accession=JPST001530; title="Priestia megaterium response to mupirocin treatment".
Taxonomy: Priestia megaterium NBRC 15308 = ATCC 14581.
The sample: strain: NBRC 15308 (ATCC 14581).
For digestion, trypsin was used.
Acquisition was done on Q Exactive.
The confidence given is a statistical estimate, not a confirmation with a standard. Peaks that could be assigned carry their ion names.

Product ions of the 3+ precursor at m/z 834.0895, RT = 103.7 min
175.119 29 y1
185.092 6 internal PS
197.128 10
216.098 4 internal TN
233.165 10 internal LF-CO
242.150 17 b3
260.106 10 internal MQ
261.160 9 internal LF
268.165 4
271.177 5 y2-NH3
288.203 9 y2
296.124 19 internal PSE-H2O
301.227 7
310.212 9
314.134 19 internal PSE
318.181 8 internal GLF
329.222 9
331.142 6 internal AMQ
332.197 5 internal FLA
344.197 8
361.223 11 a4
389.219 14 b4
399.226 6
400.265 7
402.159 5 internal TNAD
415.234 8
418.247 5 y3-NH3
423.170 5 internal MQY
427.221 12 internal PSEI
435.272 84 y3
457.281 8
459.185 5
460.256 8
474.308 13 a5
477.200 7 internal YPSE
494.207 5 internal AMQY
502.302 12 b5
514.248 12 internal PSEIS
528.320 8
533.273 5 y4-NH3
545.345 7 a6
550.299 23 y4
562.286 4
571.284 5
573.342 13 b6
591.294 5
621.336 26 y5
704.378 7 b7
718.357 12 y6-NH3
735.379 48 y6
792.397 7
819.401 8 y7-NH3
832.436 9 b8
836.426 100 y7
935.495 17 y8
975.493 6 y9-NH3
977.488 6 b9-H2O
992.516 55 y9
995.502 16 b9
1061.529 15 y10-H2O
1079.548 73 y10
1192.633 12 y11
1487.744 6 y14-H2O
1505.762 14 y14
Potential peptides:
1) AGLFLAMQYPSEISGVTNADFLR - confident
Theoretical neutral mass: 2499.2468 Da
Bonds covered: 18 of 22
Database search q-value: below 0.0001
Protein: FeS assembly ATPase SufC (sufC, A0A0B6A9V2)
Position in protein: 82-104
Precursor neutral mass: 2499.247 Da
Order taken from the database: A1-L3, P10-E12